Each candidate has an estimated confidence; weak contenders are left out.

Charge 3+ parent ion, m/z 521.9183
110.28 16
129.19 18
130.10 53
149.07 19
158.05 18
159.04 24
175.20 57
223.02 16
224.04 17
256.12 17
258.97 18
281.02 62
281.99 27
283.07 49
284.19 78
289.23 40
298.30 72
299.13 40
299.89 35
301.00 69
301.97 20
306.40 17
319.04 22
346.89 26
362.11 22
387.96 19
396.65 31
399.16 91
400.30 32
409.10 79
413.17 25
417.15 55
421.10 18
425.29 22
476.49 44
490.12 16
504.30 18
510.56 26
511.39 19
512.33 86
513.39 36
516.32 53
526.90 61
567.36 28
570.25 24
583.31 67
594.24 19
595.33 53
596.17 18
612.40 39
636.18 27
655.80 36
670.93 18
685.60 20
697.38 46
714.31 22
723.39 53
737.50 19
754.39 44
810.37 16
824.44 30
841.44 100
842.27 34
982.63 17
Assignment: HGVDWQSGNALSHR, probability 0.99
Modifications: none
Molecular formula: C66H98N24O21
Calculated mass: 1562.7338 Da
Error: -0.5 ppm
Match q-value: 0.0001
Precursor neutral mass: 1562.733 Da
Order not fixed by the main ion series: S12-H13
Peak annotations: 159.04 (imm W), 175.20 (y1), 298.30 (b5++), 362.11 (b6++), 399.16 (y3), 400.30 (y3 isotope), 409.10 (b4), 421.10 (y8++), 425.29 (b8-H2O++), 476.49 (y13+++ or y9-H2O++), 512.33 (y4), 513.39 (y4 isotope), 516.32 (prec-H2O+++), 526.90 (b10++), 583.31 (y5), 595.33 (b5), 596.17 (b5 isotope), 636.18 (y11++), 685.60 (y12++), 697.38 (y6), 714.31 (y13++), 723.39 (b6), 754.39 (y7), 810.37 (b7), 841.44 (y8), 842.27 (y8 isotope)

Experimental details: Sample origin: Methylorubrum extorquens PA1. Sample conditions: strain: PA1; material: bacterial cells. The digestion used trypsin. Setup: Orbitrap Fusion, HCD. Low-resolution MS/MS; allow 0.5 m/z on fragment masses.